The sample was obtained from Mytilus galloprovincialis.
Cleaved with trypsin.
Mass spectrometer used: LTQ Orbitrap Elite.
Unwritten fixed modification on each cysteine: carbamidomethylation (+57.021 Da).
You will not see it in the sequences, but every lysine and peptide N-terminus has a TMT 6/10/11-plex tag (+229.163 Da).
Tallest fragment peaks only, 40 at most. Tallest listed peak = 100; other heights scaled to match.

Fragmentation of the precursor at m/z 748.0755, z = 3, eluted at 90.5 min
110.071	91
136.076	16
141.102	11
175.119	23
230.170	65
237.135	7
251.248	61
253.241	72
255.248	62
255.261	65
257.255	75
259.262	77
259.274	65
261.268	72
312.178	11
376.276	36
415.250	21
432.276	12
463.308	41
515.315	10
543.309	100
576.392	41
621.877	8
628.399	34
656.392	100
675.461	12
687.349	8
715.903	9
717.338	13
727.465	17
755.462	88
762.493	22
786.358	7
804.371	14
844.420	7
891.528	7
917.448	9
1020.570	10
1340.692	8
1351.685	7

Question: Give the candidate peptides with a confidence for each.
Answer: GQQIVHSNEEESVLSK (99%)

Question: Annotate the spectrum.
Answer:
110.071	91 Imm-H
136.076	16 unassigned
141.102	11 unassigned
175.119	23 unassigned
230.170	65 whole tag
237.135	7 internal-VH
251.248	61 unassigned
253.241	72 unassigned
255.248	62 unassigned
255.261	65 unassigned
257.255	75 unassigned
259.262	77 unassigned
259.274	65 unassigned
261.268	72 unassigned
312.178	11 unassigned
376.276	36 y1
415.250	21 b2
432.276	12 unassigned
463.308	41 y2
515.315	10 a3
543.309	100 b3
576.392	41 y3
621.877	8 unassigned
628.399	34 a4
656.392	100 b4
675.461	12 y4
687.349	8 unassigned
715.903	9 unassigned
717.338	13 unassigned
727.465	17 a5
755.462	88 b5
762.493	22 y5
786.358	7 unassigned
804.371	14 unassigned
844.420	7 unassigned
891.528	7 y6
917.448	9 unassigned
1020.570	10 y7
1340.692	8 unassigned
1351.685	7 b10

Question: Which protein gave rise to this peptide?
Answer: Uncharacterized protein (MGAL_10B073263, A0A8B6BVY1), residues 143 to 158.

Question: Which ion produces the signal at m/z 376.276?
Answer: At m/z 376.276: y1, corresponding to the last residue (K), charge 1+.

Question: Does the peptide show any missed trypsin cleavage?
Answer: No missed sites.

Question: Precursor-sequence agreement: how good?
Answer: From the calculated m/z, 748.0742, an error of +1.8 ppm follows.